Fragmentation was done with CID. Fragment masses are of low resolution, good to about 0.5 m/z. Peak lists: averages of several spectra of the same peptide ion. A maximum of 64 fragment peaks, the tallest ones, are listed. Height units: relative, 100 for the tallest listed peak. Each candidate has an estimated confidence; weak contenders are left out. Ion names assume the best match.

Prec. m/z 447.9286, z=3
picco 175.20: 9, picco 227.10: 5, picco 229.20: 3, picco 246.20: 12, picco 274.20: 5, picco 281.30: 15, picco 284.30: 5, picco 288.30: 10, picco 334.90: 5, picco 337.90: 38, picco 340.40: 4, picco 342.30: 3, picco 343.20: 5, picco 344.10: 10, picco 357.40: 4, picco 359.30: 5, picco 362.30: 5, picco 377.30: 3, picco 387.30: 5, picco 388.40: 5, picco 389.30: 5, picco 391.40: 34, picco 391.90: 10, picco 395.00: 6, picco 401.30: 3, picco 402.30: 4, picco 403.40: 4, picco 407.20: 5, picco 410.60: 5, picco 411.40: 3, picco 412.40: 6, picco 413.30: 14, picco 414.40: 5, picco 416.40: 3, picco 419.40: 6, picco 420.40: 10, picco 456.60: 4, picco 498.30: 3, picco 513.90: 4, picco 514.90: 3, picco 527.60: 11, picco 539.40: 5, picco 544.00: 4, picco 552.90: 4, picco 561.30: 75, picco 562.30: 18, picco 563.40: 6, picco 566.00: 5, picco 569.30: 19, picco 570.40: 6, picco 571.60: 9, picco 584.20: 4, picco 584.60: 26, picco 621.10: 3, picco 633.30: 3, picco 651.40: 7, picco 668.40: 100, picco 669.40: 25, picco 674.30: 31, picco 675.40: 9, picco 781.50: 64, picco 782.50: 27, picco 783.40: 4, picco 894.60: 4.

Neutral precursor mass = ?
It is 1340.764 Da, since (m/z − 1.00728) × 3 gives that value.

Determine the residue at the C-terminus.
Residue: arginine (R).

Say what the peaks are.
175.20,y1
288.30,y2
561.30,y4
281.30,y4(2+)
674.30,y5
337.90,y5(2+)
387.30,y6(2+)
566.00,y9(2+)
359.30,b3
569.30,b5
668.40,b6
781.50,b7
391.40,b7(2+)
894.60,b8
584.60,b10(2+)
651.40,b6-NH3
562.30,y4 isotope
570.40,b5 isotope
669.40,b6 isotope
675.40,y5 isotope
782.50,b7 isotope

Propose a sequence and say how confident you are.
NPFPLVLLC[Carbamidomethyl]LR (confident)

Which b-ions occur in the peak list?
b3, b5, b6, b7, b8 and b10.

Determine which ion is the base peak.
The peak at m/z 668.40 is the ion b6, which here means the first 6 residues (NPFPLV), charge 1+.

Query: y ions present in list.
y1, y2, y4, y5, y6 and y9.

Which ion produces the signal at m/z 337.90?
At m/z 337.90: y5(2+), corresponding to the last 5 residues (LLCLR), charge 2+.